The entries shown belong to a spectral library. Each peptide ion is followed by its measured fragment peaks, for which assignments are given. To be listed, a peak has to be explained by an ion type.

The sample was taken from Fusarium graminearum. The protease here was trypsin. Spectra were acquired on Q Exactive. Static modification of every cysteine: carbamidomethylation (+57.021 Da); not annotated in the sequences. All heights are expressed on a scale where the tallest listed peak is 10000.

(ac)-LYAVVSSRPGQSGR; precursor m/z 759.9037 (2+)
    128.107 (2347) = a1+
    136.076 (1401) = imm Y
    143.118 (464) = internal AV-CO
    171.113 (532) = internal AV
    175.119 (2051) = y1+
    232.140 (471) = y2+
    291.170 (2636) = a2+
    301.155 (1168) = b2-H2O+
    319.166 (3120) = b2+
    372.192 (1338) = b3-H2O+
    390.202 (5622) = b3+
    466.238 (838) = y9++
    489.271 (1884) = b4+
    515.774 (498) = y10++
    565.306 (461) = y11++
    588.339 (644) = b5+
    600.828 (481) = b11++
    601.305 (3819) = y6+
    682.353 (667) = y13++
    750.901 (10000) = parent-H2O++
    827.409 (760) = y8-NH3+
    914.443 (3105) = y9-NH3+
    918.506 (1123) = b8+
    1013.512 (3553) = y10-NH3+
    1030.536 (594) = y10+
    1112.594 (1364) = y11-NH3+
    1183.618 (1617) = b11-NH3+
    1200.633 (560) = b11+
    1344.674 (769) = b13+
    1363.699 (695) = y13+
Certainty: 0.90

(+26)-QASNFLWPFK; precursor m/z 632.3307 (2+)
    101.072 (724) = imm Q
    120.081 (1465) = imm F
    127.087 (3101) = a1+
    129.103 (1810) = y1-H2O+
    130.087 (1010) = y1-NH3+
    147.113 (2871) = y1+
    155.082 (569) = b1+
    159.092 (2437) = imm W
    198.124 (3508) = a2+
    202.082 (873) = internal SN
    209.092 (1252) = b2-NH3+
    217.134 (1638) = internal PF-CO
    226.119 (1926) = b2+
    245.129 (1830) = internal PF
    294.182 (2104) = y2+
    296.125 (587) = b3-NH3+
    300.171 (347) = internal LW
    313.152 (453) = b3+
    349.151 (1217) = internal SNF
    373.224 (477) = y3-H2O+
    375.205 (386) = internal NFL
    391.235 (10000) = y3+
    410.167 (544) = b4-NH3+
    427.195 (586) = b4+
    431.209 (380) = internal WPF
    462.236 (348) = internal SNFL
    557.237 (2020) = b5-NH3+
    560.288 (574) = y4-NH3+
    574.263 (2064) = b5+
    577.316 (3005) = y4+
    670.324 (353) = b6-NH3+
    687.353 (337) = b6+
    690.402 (826) = y5+
    837.467 (934) = y6+
    951.510 (491) = y7+
    1038.540 (1088) = y8+
Certainty: 0.90

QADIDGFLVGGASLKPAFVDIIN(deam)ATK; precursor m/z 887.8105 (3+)
    183.077 (1029) = b2-NH3+
    200.103 (1570) = b2+
    201.124 (1129) = internal SL
    242.187 (963) = internal LK
    248.161 (1998) = y2+
    297.120 (1888) = b3-H2O+
    298.102 (1526) = b3-NH3+
    315.130 (2773) = b3+
    316.165 (962) = internal PAF
    318.182 (778) = internal GFL
    319.199 (2861) = y3+
    320.125 (1622) = internal DGF
    411.190 (2052) = b4-NH3+
    433.210 (1453) = internal IDGF
    434.225 (5444) = y4+
    525.229 (1591) = b5-H2O+
    526.218 (1249) = b5-NH3+
    547.307 (1721) = y5+
    583.237 (1548) = b6-NH3+
    643.346 (1003) = internal PAFVDI
    659.372 (851) = y12++
    660.393 (2083) = y6+
    729.322 (1095) = b7-H2O+
    730.309 (1768) = b7-NH3+
    775.424 (949) = y7+
    842.407 (972) = b8-H2O+
    843.396 (928) = b8-NH3+
    851.974 (1907) = y17++
    874.485 (894) = y8+
    881.808 (1436) = parent-H2O+++
    901.510 (1863) = y18++
    941.471 (950) = b9-H2O+
    958.050 (1945) = y19++
    1060.099 (1569) = y21++
    1092.587 (985) = y10+
    1117.619 (1722) = y22++
    1171.639 (1055) = y11-H2O+
    1189.654 (10000) = y11+
    1213.594 (1197) = b13-H2O+
    1317.743 (1367) = y12+
    1517.858 (779) = y14+
    1702.946 (1669) = y17+
    1802.020 (951) = y18+
Certainty: 0.99